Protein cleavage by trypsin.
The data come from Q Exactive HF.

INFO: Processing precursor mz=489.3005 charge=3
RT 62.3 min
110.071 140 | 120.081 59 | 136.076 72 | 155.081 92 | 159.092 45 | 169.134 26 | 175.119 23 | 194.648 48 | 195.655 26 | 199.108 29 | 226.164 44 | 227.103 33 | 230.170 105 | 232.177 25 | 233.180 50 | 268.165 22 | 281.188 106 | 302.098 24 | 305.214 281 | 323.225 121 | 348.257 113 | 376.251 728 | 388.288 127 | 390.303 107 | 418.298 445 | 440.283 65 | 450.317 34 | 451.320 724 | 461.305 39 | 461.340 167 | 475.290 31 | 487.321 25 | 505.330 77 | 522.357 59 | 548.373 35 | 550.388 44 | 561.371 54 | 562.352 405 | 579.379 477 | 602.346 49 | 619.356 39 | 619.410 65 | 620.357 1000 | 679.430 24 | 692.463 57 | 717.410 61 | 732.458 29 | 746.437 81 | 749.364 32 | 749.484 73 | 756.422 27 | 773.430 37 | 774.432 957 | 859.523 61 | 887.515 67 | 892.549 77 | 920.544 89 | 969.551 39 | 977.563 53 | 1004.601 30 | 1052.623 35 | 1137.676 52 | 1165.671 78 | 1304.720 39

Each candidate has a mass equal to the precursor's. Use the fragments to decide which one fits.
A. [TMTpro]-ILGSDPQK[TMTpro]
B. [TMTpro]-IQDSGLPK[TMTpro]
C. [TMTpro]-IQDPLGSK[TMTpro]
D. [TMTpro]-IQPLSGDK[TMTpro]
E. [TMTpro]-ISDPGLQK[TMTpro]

E, sequence [TMTpro]-ISDPGLQK[TMTpro]. b and y ions matched: 5 for A, 5 for B, 4 for C, 4 for D and 11 for E.

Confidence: 99%
Ion assignments: {"b3": 620.357, "b5": 774.432, "y1": 451.320, "y2": 579.379, "b1": 418.298, "y2-NH3": 562.352, "intact tag": 305.214, "a1": 390.303, "internal PG": 155.081, "a5": 746.437, "b2": 505.330, "y4": 749.484, "b6": 887.515, "b4": 717.410, "a6": 859.523, "y3": 692.463, "y2-H2O": 561.371, "b3-H2O": 602.346, "y1^2": 226.164, "y4-NH3": 732.458, "b5-H2O": 756.422, "b2-H2O": 487.321, "internal PGL": 268.165}